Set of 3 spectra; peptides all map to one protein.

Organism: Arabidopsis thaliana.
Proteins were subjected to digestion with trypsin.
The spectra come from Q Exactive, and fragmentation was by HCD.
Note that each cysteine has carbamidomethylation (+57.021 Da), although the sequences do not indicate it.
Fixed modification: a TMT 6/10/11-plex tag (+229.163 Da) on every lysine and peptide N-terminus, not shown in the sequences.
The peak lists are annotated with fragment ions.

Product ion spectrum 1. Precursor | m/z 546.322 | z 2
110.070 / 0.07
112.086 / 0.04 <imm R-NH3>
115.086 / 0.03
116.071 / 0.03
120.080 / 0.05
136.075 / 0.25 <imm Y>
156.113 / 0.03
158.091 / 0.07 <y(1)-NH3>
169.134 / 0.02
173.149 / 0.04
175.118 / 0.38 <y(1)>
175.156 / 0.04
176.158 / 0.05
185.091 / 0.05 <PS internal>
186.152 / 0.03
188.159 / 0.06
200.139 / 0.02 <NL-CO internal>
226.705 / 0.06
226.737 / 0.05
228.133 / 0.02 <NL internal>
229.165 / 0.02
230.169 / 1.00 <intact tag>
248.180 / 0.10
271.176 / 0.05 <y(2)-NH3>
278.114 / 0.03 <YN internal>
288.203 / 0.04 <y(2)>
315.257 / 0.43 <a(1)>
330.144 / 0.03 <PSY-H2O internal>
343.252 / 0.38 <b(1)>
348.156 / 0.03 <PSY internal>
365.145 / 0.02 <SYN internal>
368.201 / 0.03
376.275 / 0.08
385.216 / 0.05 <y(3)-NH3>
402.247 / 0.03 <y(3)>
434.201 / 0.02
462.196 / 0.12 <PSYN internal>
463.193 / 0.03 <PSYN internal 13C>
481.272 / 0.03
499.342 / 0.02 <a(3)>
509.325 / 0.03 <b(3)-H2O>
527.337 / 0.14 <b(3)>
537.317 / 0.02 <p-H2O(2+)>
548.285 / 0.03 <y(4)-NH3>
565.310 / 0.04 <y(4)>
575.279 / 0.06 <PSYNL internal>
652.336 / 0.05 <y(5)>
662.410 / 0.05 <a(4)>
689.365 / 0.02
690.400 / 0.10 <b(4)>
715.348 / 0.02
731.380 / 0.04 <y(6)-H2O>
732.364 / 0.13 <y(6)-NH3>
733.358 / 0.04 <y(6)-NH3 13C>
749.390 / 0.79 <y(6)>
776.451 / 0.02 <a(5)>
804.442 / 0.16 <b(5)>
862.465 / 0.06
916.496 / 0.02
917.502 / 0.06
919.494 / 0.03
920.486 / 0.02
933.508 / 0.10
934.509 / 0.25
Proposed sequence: IPSYNLR (firm)

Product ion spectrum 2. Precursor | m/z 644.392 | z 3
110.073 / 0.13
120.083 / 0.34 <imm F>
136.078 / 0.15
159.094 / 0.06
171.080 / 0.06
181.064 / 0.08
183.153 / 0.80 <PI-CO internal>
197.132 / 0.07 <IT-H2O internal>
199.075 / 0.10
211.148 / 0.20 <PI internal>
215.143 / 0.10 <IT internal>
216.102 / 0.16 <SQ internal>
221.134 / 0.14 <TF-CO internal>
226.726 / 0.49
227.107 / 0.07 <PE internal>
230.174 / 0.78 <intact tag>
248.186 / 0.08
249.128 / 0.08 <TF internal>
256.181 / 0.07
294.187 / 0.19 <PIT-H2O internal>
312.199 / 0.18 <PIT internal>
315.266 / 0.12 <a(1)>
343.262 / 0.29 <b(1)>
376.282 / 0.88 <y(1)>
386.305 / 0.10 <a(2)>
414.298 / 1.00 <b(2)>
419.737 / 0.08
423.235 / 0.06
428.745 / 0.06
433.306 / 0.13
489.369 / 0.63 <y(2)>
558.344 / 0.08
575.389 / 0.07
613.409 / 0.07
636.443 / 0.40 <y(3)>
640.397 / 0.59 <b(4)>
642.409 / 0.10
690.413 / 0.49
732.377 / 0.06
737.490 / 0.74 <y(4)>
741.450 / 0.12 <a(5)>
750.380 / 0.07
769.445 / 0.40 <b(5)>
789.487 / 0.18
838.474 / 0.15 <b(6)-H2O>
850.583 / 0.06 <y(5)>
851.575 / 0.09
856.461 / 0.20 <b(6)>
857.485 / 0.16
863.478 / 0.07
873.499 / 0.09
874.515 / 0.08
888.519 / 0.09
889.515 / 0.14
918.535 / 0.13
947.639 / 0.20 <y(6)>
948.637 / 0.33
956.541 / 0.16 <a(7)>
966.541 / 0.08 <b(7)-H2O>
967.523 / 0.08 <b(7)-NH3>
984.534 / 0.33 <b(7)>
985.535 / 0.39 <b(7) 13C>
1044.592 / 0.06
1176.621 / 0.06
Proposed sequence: LAPEESQPITFLK (firm)

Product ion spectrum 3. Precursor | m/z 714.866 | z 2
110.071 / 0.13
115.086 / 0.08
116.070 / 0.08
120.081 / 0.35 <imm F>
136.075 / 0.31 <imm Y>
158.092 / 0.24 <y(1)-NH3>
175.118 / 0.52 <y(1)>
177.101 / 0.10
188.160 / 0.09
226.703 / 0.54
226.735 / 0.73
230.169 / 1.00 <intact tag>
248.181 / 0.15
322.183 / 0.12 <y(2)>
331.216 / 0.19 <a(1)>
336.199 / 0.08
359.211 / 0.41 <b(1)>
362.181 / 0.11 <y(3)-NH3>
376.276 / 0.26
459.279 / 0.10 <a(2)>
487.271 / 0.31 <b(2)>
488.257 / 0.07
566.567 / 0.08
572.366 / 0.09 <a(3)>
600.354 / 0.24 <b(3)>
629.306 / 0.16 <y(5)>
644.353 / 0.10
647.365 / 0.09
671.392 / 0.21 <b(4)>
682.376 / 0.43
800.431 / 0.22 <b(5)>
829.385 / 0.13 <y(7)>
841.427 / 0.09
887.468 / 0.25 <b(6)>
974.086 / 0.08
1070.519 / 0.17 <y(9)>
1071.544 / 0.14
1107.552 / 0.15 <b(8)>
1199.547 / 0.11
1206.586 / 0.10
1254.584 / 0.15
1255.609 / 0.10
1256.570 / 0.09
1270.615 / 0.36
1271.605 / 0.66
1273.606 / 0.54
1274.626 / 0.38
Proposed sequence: EQLAESYGFR (firm)

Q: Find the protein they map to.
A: Omega-6 fatty acid desaturase, chloroplastic (FAD6, P46312).

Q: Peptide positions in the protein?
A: EQLAESYGFR (86-95), IPSYNLR (376-382), LAPEESQPITFLK (428-440).

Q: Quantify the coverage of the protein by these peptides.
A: 30 of 448 residues covered (7%).